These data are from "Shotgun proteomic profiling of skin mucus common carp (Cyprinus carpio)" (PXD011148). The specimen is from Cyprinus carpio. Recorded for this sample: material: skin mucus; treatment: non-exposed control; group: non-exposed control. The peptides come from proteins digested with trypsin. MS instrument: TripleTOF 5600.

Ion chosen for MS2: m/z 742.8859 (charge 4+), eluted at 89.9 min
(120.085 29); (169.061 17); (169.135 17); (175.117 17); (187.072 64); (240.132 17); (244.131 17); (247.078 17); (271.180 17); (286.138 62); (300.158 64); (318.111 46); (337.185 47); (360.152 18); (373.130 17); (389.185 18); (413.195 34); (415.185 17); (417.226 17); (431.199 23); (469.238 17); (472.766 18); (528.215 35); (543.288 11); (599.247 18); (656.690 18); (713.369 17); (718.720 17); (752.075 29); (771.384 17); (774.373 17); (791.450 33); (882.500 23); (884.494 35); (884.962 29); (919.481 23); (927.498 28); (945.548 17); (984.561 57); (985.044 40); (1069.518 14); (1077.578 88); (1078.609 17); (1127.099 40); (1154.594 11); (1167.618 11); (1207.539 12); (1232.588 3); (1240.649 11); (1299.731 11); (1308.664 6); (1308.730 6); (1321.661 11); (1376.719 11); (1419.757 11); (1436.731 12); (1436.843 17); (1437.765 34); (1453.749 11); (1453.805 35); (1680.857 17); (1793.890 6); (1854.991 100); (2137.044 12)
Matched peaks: 175.12 y1+, 472.77 y7++, 1453.81 y12+, 791.45 y13++, 884.49 y15++, 1854.99 y16+, 984.56 y17++, 656.69 y17+++, 1077.58 y19++, 718.72 y19+++, 1127.10 y20++, 187.07 b2+, 300.16 b3+, 431.20 b4+, 271.18 y2-NH3+, 927.50 y7-NH3+, 1240.65 y10-NH3+, 919.48 y16-NH3++, 1167.62 y21-H2O++, 169.06 b2-H2O+, 528.22 b5-H2O+, 599.25 b6-H2O+, 2137.04 b21-NH3+, 247.08 internal MD, 286.14 internal DAV, 318.11 internal MDA
Peptide candidates: {"EGLMDAVVGELSGEKPVALEEREELLR": "90%"}
Error: -2.6 ppm
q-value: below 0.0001
Precursor neutral mass: 2967.514 Da
Order not shown by the fragments: E1-G2, D5-V7, G9-E10, G13-E14, P16-E20, E21-L26